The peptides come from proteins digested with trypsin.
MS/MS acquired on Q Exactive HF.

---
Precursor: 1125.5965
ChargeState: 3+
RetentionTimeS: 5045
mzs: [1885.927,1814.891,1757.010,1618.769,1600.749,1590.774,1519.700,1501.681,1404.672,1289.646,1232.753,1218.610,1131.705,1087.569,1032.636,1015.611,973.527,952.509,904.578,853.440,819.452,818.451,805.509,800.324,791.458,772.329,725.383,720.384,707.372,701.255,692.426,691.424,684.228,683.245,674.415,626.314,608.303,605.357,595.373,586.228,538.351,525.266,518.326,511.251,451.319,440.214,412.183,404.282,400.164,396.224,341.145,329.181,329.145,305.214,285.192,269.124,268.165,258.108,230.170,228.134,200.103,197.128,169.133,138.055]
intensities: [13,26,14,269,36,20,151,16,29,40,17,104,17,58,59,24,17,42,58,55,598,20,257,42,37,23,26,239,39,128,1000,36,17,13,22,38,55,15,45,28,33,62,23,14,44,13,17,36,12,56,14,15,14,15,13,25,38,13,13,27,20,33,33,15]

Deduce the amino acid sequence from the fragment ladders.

Precursor record: m/z 1125.5965 | charge 3+ | neutral mass 3373.768 Da.

y ions, from the C-terminus, starting at water plus a proton (19.018):
y1 451.319: +432.301 = K(+304.21)
y2 538.351: +87.032 = S
y3 595.373: +57.022 = G
y4 692.426: +97.053 = P
y5 805.509: +113.083 = L/I
y6 904.578: +99.069 = V
y7 1032.636: +128.058 = Q
y8 1131.705: +99.069 = V
y9 1232.753: +101.048 = T
y? 1757.010: +524.257 = a gap that this step does not resolve
From the last y ion to the whole peptide (MH+): 1617.76 = a gap that this step does not resolve

Beginning at a proton (1.007), read the b ions from the N-terminus:
b1 404.282: +403.275 = V with the terminal +304.21
b2 518.326: +114.044 = N
b3 605.357: +87.031 = S
b4 720.384: +115.027 = D
b5 819.452: +99.068 = V
b7 973.527: +154.075 = perhaps G + P (order unknown)
b8 1087.569: +114.042 = N
b9 1218.610: +131.041 = M
b10 1289.646: +71.036 = A
b11 1404.672: +115.026 = D
b12 1519.700: +115.028 = D
b13 1618.769: +99.069 = V
b15 1814.891: +196.122 = perhaps P + V (order unknown)
b16 1885.927: +71.036 = A

The complement of y 1232.753 lies 257.10 from b 1885.927: perhaps A + W, or C(+57.02) + P, or E + Q (order unknown)

That gives (+304.21)-VNSDV<gap 154.075>NMADDV<gap 196.122>A<gap 257.10>TVQVLPGSK(+304.21); these steps do not settle the rest. Each L may be isoleucine.

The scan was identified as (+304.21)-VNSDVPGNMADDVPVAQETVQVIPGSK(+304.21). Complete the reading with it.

154.075 Da is PG, whose residues add up to 154.074.
196.122 Da is PV, whose residues add up to 196.121.
257.10 Da is QE, whose residues add up to 257.101.
Its calculated mass is 3373.768 Da, and the precursor gives 3373.768.

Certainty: 0.99
Interpreted peaks:
169.133,internal-VP-CO
197.128,internal-VP
200.103,internal-AQ
228.134,internal-VQ
258.108,internal-QE
268.165,internal-PVA
269.124,internal-PGN
305.214,intact tag
329.145,internal-AQE
329.181,internal-TVQ
396.224,internal-PVAQ
400.164,internal-PGNM
404.282,b1+
451.319,y1+
518.326,b2+
525.266,internal-PVAQE
538.351,y2+
586.228,internal-PGNMAD
595.373,y3+
605.357,b3+
626.314,internal-PVAQET
674.415,y4-H2O+
692.426,y4+
720.384,b4+
791.458,a5+
805.509,y5+
819.452,b5+
904.578,y6+
973.527,b7+
1015.611,y7-NH3+
1032.636,y7+
1087.569,b8+
1131.705,y8+
1218.610,b9+
1232.753,y9+
1289.646,b10+
1404.672,b11+
1501.681,b12-H2O+
1519.700,b12+
1590.774,a13+
1600.749,b13-H2O+
1618.769,b13+
1757.010,y14+
1814.891,b15+
1885.927,b16+